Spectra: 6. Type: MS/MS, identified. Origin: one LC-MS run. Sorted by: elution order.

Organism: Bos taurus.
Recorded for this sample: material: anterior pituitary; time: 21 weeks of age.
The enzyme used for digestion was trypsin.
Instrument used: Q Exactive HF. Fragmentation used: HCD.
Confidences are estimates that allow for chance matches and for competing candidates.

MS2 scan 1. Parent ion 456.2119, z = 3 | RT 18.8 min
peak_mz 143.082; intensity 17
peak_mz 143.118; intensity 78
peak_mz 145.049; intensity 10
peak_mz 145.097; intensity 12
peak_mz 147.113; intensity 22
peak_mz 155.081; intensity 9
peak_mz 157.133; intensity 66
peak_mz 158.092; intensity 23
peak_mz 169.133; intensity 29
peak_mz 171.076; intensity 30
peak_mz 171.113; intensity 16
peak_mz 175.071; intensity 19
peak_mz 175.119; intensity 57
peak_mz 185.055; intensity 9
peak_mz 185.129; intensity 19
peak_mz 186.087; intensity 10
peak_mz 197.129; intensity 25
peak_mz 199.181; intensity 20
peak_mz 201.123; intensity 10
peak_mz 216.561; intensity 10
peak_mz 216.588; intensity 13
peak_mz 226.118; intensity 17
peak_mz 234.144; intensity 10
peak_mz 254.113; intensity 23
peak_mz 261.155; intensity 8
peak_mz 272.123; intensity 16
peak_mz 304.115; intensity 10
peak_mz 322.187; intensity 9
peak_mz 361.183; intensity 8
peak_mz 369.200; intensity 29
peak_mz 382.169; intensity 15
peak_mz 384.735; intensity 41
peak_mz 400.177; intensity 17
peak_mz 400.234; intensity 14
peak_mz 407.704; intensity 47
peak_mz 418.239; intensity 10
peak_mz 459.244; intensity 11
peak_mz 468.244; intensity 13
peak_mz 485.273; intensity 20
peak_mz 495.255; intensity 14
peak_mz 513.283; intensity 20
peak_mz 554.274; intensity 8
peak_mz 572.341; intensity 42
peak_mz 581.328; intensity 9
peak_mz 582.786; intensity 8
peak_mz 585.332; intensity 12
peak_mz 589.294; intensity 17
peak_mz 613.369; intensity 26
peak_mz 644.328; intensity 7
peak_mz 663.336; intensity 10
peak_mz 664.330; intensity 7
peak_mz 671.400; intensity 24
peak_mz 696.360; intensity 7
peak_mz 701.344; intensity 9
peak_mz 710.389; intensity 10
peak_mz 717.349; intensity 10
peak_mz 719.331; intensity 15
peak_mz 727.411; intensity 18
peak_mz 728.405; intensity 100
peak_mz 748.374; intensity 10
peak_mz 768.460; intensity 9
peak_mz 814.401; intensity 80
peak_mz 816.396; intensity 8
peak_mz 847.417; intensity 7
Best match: DSGPYKMEHFR
ID confidence: 90%
Precursor error: +0.2 ppm
Share of listed intensity explained: 13%
Backbone bonds with an ion: 7 of 10
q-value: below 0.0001
Protein: Pro-opiomelanocortin (POMC, P01190)
Peak annotations:
peak_mz 143.082; intensity 17; ion ?
peak_mz 143.118; intensity 78; ion ?
peak_mz 145.049; intensity 10; ion ?
peak_mz 145.097; intensity 12; ion ?
peak_mz 147.113; intensity 22; ion ?
peak_mz 155.081; intensity 9; ion ?
peak_mz 157.133; intensity 66; ion ?
peak_mz 158.092; intensity 23; ion y1-NH3
peak_mz 169.133; intensity 29; ion ?
peak_mz 171.076; intensity 30; ion ?
peak_mz 171.113; intensity 16; ion ?
peak_mz 175.071; intensity 19; ion a2
peak_mz 175.119; intensity 57; ion y1
peak_mz 185.055; intensity 9; ion b2-H2O
peak_mz 185.129; intensity 19; ion ?
peak_mz 186.087; intensity 10; ion ?
peak_mz 197.129; intensity 25; ion ?
peak_mz 199.181; intensity 20; ion ?
peak_mz 201.123; intensity 10; ion ?
peak_mz 216.561; intensity 10; ion ?
peak_mz 216.588; intensity 13; ion ?
peak_mz 226.118; intensity 17; ion ?
peak_mz 234.144; intensity 10; ion ?
peak_mz 254.113; intensity 23; ion ?
peak_mz 261.155; intensity 8; ion ?
peak_mz 272.123; intensity 16; ion ?
peak_mz 304.115; intensity 10; ion ?
peak_mz 322.187; intensity 9; ion y2
peak_mz 361.183; intensity 8; ion ?
peak_mz 369.200; intensity 29; ion ?
peak_mz 382.169; intensity 15; ion ?
peak_mz 384.735; intensity 41; ion ?
peak_mz 400.177; intensity 17; ion ?
peak_mz 400.234; intensity 14; ion ?
peak_mz 407.704; intensity 47; ion ?
peak_mz 418.239; intensity 10; ion ?
peak_mz 459.244; intensity 11; ion y3
peak_mz 468.244; intensity 13; ion ?
peak_mz 485.273; intensity 20; ion ?
peak_mz 495.255; intensity 14; ion ?
peak_mz 513.283; intensity 20; ion ?
peak_mz 554.274; intensity 8; ion y8²⁺
peak_mz 572.341; intensity 42; ion ?
peak_mz 581.328; intensity 9; ion ?
peak_mz 582.786; intensity 8; ion y9²⁺
peak_mz 585.332; intensity 12; ion ?
peak_mz 589.294; intensity 17; ion ?
peak_mz 613.369; intensity 26; ion ?
peak_mz 644.328; intensity 7; ion ?
peak_mz 663.336; intensity 10; ion ?
peak_mz 664.330; intensity 7; ion ?
peak_mz 671.400; intensity 24; ion ?
peak_mz 696.360; intensity 7; ion ?
peak_mz 701.344; intensity 9; ion ?
peak_mz 710.389; intensity 10; ion ?
peak_mz 717.349; intensity 10; ion ?
peak_mz 719.331; intensity 15; ion y5
peak_mz 727.411; intensity 18; ion ?
peak_mz 728.405; intensity 100; ion ?
peak_mz 748.374; intensity 10; ion ?
peak_mz 768.460; intensity 9; ion ?
peak_mz 814.401; intensity 80; ion ?
peak_mz 816.396; intensity 8; ion ?
peak_mz 847.417; intensity 7; ion y6

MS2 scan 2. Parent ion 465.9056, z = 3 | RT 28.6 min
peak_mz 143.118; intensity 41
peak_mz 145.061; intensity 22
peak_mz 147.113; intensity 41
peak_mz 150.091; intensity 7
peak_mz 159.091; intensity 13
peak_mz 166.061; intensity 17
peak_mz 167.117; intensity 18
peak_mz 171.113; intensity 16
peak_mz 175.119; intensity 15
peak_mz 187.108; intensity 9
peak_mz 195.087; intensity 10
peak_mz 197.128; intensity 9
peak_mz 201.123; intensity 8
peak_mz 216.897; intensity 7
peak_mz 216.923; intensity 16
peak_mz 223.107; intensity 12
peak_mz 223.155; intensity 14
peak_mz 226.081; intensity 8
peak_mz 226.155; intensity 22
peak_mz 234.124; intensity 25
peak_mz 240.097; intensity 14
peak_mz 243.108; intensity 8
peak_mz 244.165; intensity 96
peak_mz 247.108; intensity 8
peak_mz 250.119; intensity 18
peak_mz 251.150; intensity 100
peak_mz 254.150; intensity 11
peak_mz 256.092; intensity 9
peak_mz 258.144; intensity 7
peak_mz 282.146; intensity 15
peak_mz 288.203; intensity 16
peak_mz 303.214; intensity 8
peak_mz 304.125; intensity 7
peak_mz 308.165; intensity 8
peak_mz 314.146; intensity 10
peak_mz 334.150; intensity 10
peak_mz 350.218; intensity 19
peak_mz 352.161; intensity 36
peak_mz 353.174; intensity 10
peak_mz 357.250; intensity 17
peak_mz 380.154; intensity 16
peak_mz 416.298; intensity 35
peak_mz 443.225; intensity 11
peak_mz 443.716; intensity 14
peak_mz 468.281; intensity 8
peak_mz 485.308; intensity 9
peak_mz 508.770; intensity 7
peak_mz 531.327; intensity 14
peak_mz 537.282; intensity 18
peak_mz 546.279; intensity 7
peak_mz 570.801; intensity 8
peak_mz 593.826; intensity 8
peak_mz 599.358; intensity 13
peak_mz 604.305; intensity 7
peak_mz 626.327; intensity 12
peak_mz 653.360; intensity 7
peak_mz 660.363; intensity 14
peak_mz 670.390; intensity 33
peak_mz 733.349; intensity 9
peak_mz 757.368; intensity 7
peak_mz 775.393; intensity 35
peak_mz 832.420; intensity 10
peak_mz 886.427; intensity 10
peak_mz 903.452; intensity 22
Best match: QQLGHVEAWAEK
ID confidence: 90%
Precursor error: +0.5 ppm
Share of listed intensity explained: 10%
Backbone bonds with an ion: 4 of 11
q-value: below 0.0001
Protein: Afadin (AFDN, A0A3Q1M9W3)
Peak annotations:
peak_mz 143.118; intensity 41; ion ?
peak_mz 145.061; intensity 22; ion ?
peak_mz 147.113; intensity 41; ion y1
peak_mz 150.091; intensity 7; ion ?
peak_mz 159.091; intensity 13; ion W immonium
peak_mz 166.061; intensity 17; ion ?
peak_mz 167.117; intensity 18; ion ?
peak_mz 171.113; intensity 16; ion ?
peak_mz 175.119; intensity 15; ion ?
peak_mz 187.108; intensity 9; ion ?
peak_mz 195.087; intensity 10; ion ?
peak_mz 197.128; intensity 9; ion ?
peak_mz 201.123; intensity 8; ion ?
peak_mz 216.897; intensity 7; ion ?
peak_mz 216.923; intensity 16; ion ?
peak_mz 223.107; intensity 12; ion ?
peak_mz 223.155; intensity 14; ion ?
peak_mz 226.081; intensity 8; ion ?
peak_mz 226.155; intensity 22; ion ?
peak_mz 234.124; intensity 25; ion ?
peak_mz 240.097; intensity 14; ion b2-NH3
peak_mz 243.108; intensity 8; ion ?
peak_mz 244.165; intensity 96; ion ?
peak_mz 247.108; intensity 8; ion ?
peak_mz 250.119; intensity 18; ion ?
peak_mz 251.150; intensity 100; ion ?
peak_mz 254.150; intensity 11; ion ?
peak_mz 256.092; intensity 9; ion ?
peak_mz 258.144; intensity 7; ion y2-H2O
peak_mz 282.146; intensity 15; ion ?
peak_mz 288.203; intensity 16; ion ?
peak_mz 303.214; intensity 8; ion ?
peak_mz 304.125; intensity 7; ion ?
peak_mz 308.165; intensity 8; ion ?
peak_mz 314.146; intensity 10; ion ?
peak_mz 334.150; intensity 10; ion ?
peak_mz 350.218; intensity 19; ion ?
peak_mz 352.161; intensity 36; ion ?
peak_mz 353.174; intensity 10; ion ?
peak_mz 357.250; intensity 17; ion ?
peak_mz 380.154; intensity 16; ion ?
peak_mz 416.298; intensity 35; ion ?
peak_mz 443.225; intensity 11; ion ?
peak_mz 443.716; intensity 14; ion ?
peak_mz 468.281; intensity 8; ion ?
peak_mz 485.308; intensity 9; ion ?
peak_mz 508.770; intensity 7; ion ?
peak_mz 531.327; intensity 14; ion ?
peak_mz 537.282; intensity 18; ion ?
peak_mz 546.279; intensity 7; ion b5-H2O
peak_mz 570.801; intensity 8; ion ?
peak_mz 593.826; intensity 8; ion ?
peak_mz 599.358; intensity 13; ion ?
peak_mz 604.305; intensity 7; ion y5
peak_mz 626.327; intensity 12; ion ?
peak_mz 653.360; intensity 7; ion ?
peak_mz 660.363; intensity 14; ion ?
peak_mz 670.390; intensity 33; ion ?
peak_mz 733.349; intensity 9; ion y6
peak_mz 757.368; intensity 7; ion ?
peak_mz 775.393; intensity 35; ion ?
peak_mz 832.420; intensity 10; ion y7
peak_mz 886.427; intensity 10; ion ?
peak_mz 903.452; intensity 22; ion ?

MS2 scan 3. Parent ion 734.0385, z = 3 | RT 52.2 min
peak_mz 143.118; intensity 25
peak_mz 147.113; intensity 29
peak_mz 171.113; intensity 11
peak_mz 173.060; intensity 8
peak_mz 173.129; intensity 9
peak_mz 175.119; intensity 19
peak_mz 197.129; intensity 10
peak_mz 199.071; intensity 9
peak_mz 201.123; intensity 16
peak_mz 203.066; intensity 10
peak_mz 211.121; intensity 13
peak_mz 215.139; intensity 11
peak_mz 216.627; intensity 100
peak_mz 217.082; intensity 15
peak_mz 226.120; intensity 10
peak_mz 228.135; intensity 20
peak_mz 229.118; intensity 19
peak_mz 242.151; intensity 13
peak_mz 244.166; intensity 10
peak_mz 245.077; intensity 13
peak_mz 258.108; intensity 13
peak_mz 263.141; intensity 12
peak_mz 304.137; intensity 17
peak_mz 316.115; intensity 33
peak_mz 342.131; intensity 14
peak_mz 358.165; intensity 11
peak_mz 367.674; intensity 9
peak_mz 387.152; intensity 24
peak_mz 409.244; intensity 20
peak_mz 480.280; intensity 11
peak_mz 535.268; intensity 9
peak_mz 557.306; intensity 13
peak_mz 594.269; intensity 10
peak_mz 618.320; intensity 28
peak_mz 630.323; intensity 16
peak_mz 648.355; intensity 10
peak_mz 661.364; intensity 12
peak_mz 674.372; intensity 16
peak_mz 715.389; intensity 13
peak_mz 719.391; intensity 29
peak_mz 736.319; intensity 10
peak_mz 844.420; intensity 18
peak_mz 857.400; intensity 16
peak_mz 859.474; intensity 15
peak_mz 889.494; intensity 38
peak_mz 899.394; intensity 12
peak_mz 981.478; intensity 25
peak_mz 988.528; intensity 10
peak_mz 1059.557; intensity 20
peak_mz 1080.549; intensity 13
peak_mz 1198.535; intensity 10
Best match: AVKEEGQDPDEIGIALEATSK
ID confidence: 90%
Precursor error: +1.4 ppm
Share of listed intensity explained: 28%
Backbone bonds with an ion: 8 of 20
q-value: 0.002
Peak annotations:
peak_mz 143.118; intensity 25; ion a2
peak_mz 147.113; intensity 29; ion y1
peak_mz 171.113; intensity 11; ion b2
peak_mz 173.060; intensity 8; ion ?
peak_mz 173.129; intensity 9; ion ?
peak_mz 175.119; intensity 19; ion ?
peak_mz 197.129; intensity 10; ion ?
peak_mz 199.071; intensity 9; ion ?
peak_mz 201.123; intensity 16; ion ?
peak_mz 203.066; intensity 10; ion ?
peak_mz 211.121; intensity 13; ion ?
peak_mz 215.139; intensity 11; ion ?
peak_mz 216.627; intensity 100; ion ?
peak_mz 217.082; intensity 15; ion ?
peak_mz 226.120; intensity 10; ion ?
peak_mz 228.135; intensity 20; ion ?
peak_mz 229.118; intensity 19; ion ?
peak_mz 242.151; intensity 13; ion int GIA
peak_mz 244.166; intensity 10; ion ?
peak_mz 245.077; intensity 13; ion ?
peak_mz 258.108; intensity 13; ion ?
peak_mz 263.141; intensity 12; ion ?
peak_mz 304.137; intensity 17; ion ?
peak_mz 316.115; intensity 33; ion int EEG
peak_mz 342.131; intensity 14; ion int PDE
peak_mz 358.165; intensity 11; ion ?
peak_mz 367.674; intensity 9; ion ?
peak_mz 387.152; intensity 24; ion ?
peak_mz 409.244; intensity 20; ion ?
peak_mz 480.280; intensity 11; ion ?
peak_mz 535.268; intensity 9; ion y5
peak_mz 557.306; intensity 13; ion y11-H2O²⁺
peak_mz 594.269; intensity 10; ion ?
peak_mz 618.320; intensity 28; ion ?
peak_mz 630.323; intensity 16; ion ?
peak_mz 648.355; intensity 10; ion y6
peak_mz 661.364; intensity 12; ion ?
peak_mz 674.372; intensity 16; ion ?
peak_mz 715.389; intensity 13; ion ?
peak_mz 719.391; intensity 29; ion y7
peak_mz 736.319; intensity 10; ion ?
peak_mz 844.420; intensity 18; ion ?
peak_mz 857.400; intensity 16; ion b8
peak_mz 859.474; intensity 15; ion ?
peak_mz 889.494; intensity 38; ion y9
peak_mz 899.394; intensity 12; ion ?
peak_mz 981.478; intensity 25; ion ?
peak_mz 988.528; intensity 10; ion ?
peak_mz 1059.557; intensity 20; ion ?
peak_mz 1080.549; intensity 13; ion ?
peak_mz 1198.535; intensity 10; ion b11

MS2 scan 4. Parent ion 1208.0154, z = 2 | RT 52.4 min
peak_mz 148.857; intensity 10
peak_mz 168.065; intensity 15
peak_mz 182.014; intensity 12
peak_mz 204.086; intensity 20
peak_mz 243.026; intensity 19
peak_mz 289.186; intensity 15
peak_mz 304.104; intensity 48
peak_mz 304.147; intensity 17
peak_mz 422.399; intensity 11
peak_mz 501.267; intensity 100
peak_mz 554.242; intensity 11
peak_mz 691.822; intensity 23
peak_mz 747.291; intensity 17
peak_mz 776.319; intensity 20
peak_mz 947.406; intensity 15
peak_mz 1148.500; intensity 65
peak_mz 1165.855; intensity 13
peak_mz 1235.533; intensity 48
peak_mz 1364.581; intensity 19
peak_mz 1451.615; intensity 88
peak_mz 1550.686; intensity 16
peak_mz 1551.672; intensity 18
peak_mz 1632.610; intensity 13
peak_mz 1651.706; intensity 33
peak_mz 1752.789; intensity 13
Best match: GISC[Carbamidomethyl]MNTTVSESPFQC[Carbamidomethyl]DPDAAK
ID confidence: 90%
Precursor error: -1.1 ppm
Share of listed intensity explained: 66%
Backbone bonds with an ion: 10 of 21
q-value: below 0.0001
Protein: Inorganic pyrophosphatase (PPA1, P37980)
Peak annotations:
peak_mz 148.857; intensity 10; ion ?
peak_mz 168.065; intensity 15; ion ?
peak_mz 182.014; intensity 12; ion ?
peak_mz 204.086; intensity 20; ion ?
peak_mz 243.026; intensity 19; ion ?
peak_mz 289.186; intensity 15; ion y3
peak_mz 304.104; intensity 48; ion ?
peak_mz 304.147; intensity 17; ion ?
peak_mz 422.399; intensity 11; ion ?
peak_mz 501.267; intensity 100; ion y5
peak_mz 554.242; intensity 11; ion ?
peak_mz 691.822; intensity 23; ion ?
peak_mz 747.291; intensity 17; ion b7-NH3
peak_mz 776.319; intensity 20; ion y7
peak_mz 947.406; intensity 15; ion b9-NH3
peak_mz 1148.500; intensity 65; ion y10
peak_mz 1165.855; intensity 13; ion ?
peak_mz 1235.533; intensity 48; ion y11
peak_mz 1364.581; intensity 19; ion b13
peak_mz 1451.615; intensity 88; ion y13
peak_mz 1550.686; intensity 16; ion y14
peak_mz 1551.672; intensity 18; ion ?
peak_mz 1632.610; intensity 13; ion ?
peak_mz 1651.706; intensity 33; ion y15
peak_mz 1752.789; intensity 13; ion y16

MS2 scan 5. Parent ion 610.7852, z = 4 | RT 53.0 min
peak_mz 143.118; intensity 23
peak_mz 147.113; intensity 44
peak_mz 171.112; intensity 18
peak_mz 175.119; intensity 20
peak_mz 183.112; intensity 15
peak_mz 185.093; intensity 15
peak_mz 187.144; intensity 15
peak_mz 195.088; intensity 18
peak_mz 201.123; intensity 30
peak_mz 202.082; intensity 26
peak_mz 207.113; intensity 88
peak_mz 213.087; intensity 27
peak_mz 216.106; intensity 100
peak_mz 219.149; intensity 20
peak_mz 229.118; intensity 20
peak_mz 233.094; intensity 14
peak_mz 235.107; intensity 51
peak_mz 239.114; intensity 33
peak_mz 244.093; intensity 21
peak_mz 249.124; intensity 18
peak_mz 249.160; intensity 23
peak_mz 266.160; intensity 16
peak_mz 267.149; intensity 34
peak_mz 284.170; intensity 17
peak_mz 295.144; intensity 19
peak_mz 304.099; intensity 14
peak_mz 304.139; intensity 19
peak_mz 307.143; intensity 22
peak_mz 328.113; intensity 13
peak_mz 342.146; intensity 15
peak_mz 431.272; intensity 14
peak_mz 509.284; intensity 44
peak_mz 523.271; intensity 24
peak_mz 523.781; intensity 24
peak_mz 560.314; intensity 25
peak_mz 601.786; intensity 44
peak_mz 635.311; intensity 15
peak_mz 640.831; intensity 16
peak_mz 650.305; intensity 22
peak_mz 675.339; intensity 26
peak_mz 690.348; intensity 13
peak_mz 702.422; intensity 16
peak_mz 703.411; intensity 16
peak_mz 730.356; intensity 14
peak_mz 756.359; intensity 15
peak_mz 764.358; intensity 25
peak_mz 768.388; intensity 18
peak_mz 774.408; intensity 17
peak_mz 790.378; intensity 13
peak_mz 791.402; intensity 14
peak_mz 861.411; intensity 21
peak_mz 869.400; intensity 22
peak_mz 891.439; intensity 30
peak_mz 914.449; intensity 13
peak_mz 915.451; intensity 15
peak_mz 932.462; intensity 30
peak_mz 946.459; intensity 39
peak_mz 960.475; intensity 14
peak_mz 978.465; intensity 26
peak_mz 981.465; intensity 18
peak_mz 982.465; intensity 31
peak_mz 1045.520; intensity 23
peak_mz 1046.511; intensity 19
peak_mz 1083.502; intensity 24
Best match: NGYHGDLNETFFVGDVDEGARK
ID confidence: 90%
Precursor error: +1.1 ppm
Share of listed intensity explained: 15%
Backbone bonds with an ion: 7 of 21
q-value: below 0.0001
Protein: Methionine aminopeptidase 1 (METAP1, A6QLA4)
Peak annotations:
peak_mz 143.118; intensity 23; ion ?
peak_mz 147.113; intensity 44; ion y1
peak_mz 171.112; intensity 18; ion ?
peak_mz 175.119; intensity 20; ion ?
peak_mz 183.112; intensity 15; ion ?
peak_mz 185.093; intensity 15; ion ?
peak_mz 187.144; intensity 15; ion ?
peak_mz 195.088; intensity 18; ion ?
peak_mz 201.123; intensity 30; ion ?
peak_mz 202.082; intensity 26; ion ?
peak_mz 207.113; intensity 88; ion ?
peak_mz 213.087; intensity 27; ion ?
peak_mz 216.106; intensity 100; ion ?
peak_mz 219.149; intensity 20; ion ?
peak_mz 229.118; intensity 20; ion ?
peak_mz 233.094; intensity 14; ion ?
peak_mz 235.107; intensity 51; ion ?
peak_mz 239.114; intensity 33; ion ?
peak_mz 244.093; intensity 21; ion ?
peak_mz 249.124; intensity 18; ion ?
peak_mz 249.160; intensity 23; ion ?
peak_mz 266.160; intensity 16; ion ?
peak_mz 267.149; intensity 34; ion ?
peak_mz 284.170; intensity 17; ion ?
peak_mz 295.144; intensity 19; ion ?
peak_mz 304.099; intensity 14; ion ?
peak_mz 304.139; intensity 19; ion ?
peak_mz 307.143; intensity 22; ion a3
peak_mz 328.113; intensity 13; ion ?
peak_mz 342.146; intensity 15; ion ?
peak_mz 431.272; intensity 14; ion y4
peak_mz 509.284; intensity 44; ion ?
peak_mz 523.271; intensity 24; ion y10²⁺
peak_mz 523.781; intensity 24; ion ?
peak_mz 560.314; intensity 25; ion y5
peak_mz 601.786; intensity 44; ion ?
peak_mz 635.311; intensity 15; ion ?
peak_mz 640.831; intensity 16; ion ?
peak_mz 650.305; intensity 22; ion ?
peak_mz 675.339; intensity 26; ion y6
peak_mz 690.348; intensity 13; ion ?
peak_mz 702.422; intensity 16; ion ?
peak_mz 703.411; intensity 16; ion ?
peak_mz 730.356; intensity 14; ion ?
peak_mz 756.359; intensity 15; ion ?
peak_mz 764.358; intensity 25; ion ?
peak_mz 768.388; intensity 18; ion ?
peak_mz 774.408; intensity 17; ion y7
peak_mz 790.378; intensity 13; ion ?
peak_mz 791.402; intensity 14; ion ?
peak_mz 861.411; intensity 21; ion ?
peak_mz 869.400; intensity 22; ion ?
peak_mz 891.439; intensity 30; ion ?
peak_mz 914.449; intensity 13; ion ?
peak_mz 915.451; intensity 15; ion ?
peak_mz 932.462; intensity 30; ion ?
peak_mz 946.459; intensity 39; ion y9
peak_mz 960.475; intensity 14; ion ?
peak_mz 978.465; intensity 26; ion ?
peak_mz 981.465; intensity 18; ion ?
peak_mz 982.465; intensity 31; ion ?
peak_mz 1045.520; intensity 23; ion y10
peak_mz 1046.511; intensity 19; ion ?
peak_mz 1083.502; intensity 24; ion ?

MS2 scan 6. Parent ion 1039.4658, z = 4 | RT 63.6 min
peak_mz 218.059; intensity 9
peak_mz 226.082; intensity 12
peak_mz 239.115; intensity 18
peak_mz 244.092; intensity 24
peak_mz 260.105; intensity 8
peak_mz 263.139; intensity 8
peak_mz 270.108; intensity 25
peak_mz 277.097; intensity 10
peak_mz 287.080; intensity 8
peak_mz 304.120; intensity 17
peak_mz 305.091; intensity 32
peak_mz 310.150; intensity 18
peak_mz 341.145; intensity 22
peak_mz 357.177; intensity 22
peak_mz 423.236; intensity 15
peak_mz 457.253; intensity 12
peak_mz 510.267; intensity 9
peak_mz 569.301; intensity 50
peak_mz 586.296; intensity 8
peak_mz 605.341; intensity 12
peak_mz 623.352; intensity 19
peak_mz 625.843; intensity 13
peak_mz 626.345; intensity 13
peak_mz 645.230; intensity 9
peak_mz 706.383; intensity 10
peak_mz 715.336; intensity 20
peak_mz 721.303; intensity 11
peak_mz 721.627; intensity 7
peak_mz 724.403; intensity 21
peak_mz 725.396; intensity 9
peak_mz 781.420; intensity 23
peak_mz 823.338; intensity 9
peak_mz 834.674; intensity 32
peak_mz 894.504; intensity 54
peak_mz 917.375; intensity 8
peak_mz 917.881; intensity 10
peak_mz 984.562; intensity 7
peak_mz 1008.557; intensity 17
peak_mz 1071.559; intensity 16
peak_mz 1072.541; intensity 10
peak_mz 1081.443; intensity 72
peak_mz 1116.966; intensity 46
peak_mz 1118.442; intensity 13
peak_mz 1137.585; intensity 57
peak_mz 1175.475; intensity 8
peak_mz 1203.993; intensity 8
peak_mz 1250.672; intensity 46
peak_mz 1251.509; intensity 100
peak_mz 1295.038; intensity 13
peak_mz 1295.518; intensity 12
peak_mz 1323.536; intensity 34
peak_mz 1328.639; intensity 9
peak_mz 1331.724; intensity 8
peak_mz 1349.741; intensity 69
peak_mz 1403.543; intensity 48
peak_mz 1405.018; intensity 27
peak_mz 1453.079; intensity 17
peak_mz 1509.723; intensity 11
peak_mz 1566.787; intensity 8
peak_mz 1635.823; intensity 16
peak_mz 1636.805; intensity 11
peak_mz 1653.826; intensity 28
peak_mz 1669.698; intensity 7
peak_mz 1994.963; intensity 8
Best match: THALSLTGINELVC[Carbamidomethyl]GSPGDAPC[Carbamidomethyl]ATSPC[Carbamidomethyl]GGAGC[Carbamidomethyl]RDEEGQPR
ID confidence: 99%
Precursor error: +0.7 ppm
Share of listed intensity explained: 85%
Backbone bonds with an ion: 22 of 39
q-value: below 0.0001
Protein: Laminin subunit beta-2 (LAMB2, E1BDK6)
Peak annotations:
peak_mz 218.059; intensity 9; ion int C[Carbamidomethyl]G
peak_mz 226.082; intensity 12; ion int NE-H2O
peak_mz 239.115; intensity 18; ion b2
peak_mz 244.092; intensity 24; ion int NE
peak_mz 260.105; intensity 8; ion int VC[Carbamidomethyl]
peak_mz 263.139; intensity 8; ion ?
peak_mz 270.108; intensity 25; ion int PGD
peak_mz 277.097; intensity 10; ion ?
peak_mz 287.080; intensity 8; ion int C[Carbamidomethyl]GS-H2O
peak_mz 304.120; intensity 17; ion ?
peak_mz 305.091; intensity 32; ion int C[Carbamidomethyl]GS
peak_mz 310.150; intensity 18; ion b3
peak_mz 341.145; intensity 22; ion int PGDA
peak_mz 357.177; intensity 22; ion int INE
peak_mz 423.236; intensity 15; ion b4
peak_mz 457.253; intensity 12; ion y4
peak_mz 510.267; intensity 9; ion b5
peak_mz 569.301; intensity 50; ion b11²⁺
peak_mz 586.296; intensity 8; ion y5
peak_mz 605.341; intensity 12; ion b6-H2O
peak_mz 623.352; intensity 19; ion b6
peak_mz 625.843; intensity 13; ion b12²⁺
peak_mz 626.345; intensity 13; ion b12²⁺ 13C
peak_mz 645.230; intensity 9; ion ?
peak_mz 706.383; intensity 10; ion b7-H2O
peak_mz 715.336; intensity 20; ion y6
peak_mz 721.303; intensity 11; ion y20³⁺
peak_mz 721.627; intensity 7; ion ?
peak_mz 724.403; intensity 21; ion b7
peak_mz 725.396; intensity 9; ion ?
peak_mz 781.420; intensity 23; ion b8
peak_mz 823.338; intensity 9; ion y15²⁺
peak_mz 834.674; intensity 32; ion y24³⁺
peak_mz 894.504; intensity 54; ion b9
peak_mz 917.375; intensity 8; ion y17²⁺
peak_mz 917.881; intensity 10; ion y17²⁺ 13C
peak_mz 984.562; intensity 7; ion ?
peak_mz 1008.557; intensity 17; ion b10
peak_mz 1071.559; intensity 16; ion ?
peak_mz 1072.541; intensity 10; ion ?
peak_mz 1081.443; intensity 72; ion y20²⁺
peak_mz 1116.966; intensity 46; ion y21²⁺
peak_mz 1118.442; intensity 13; ion ?
peak_mz 1137.585; intensity 57; ion b11
peak_mz 1175.475; intensity 8; ion ?
peak_mz 1203.993; intensity 8; ion ?
peak_mz 1250.672; intensity 46; ion b12
peak_mz 1251.509; intensity 100; ion y24²⁺
peak_mz 1295.038; intensity 13; ion y25²⁺
peak_mz 1295.518; intensity 12; ion ?
peak_mz 1323.536; intensity 34; ion y26²⁺
peak_mz 1328.639; intensity 9; ion ?
peak_mz 1331.724; intensity 8; ion b13-H2O
peak_mz 1349.741; intensity 69; ion b13
peak_mz 1403.543; intensity 48; ion y27²⁺
peak_mz 1405.018; intensity 27; ion ?
peak_mz 1453.079; intensity 17; ion y28²⁺
peak_mz 1509.723; intensity 11; ion ?
peak_mz 1566.787; intensity 8; ion b15
peak_mz 1635.823; intensity 16; ion b16-H2O
peak_mz 1636.805; intensity 11; ion b16-NH3
peak_mz 1653.826; intensity 28; ion b16
peak_mz 1669.698; intensity 7; ion ?
peak_mz 1994.963; intensity 8; ion ?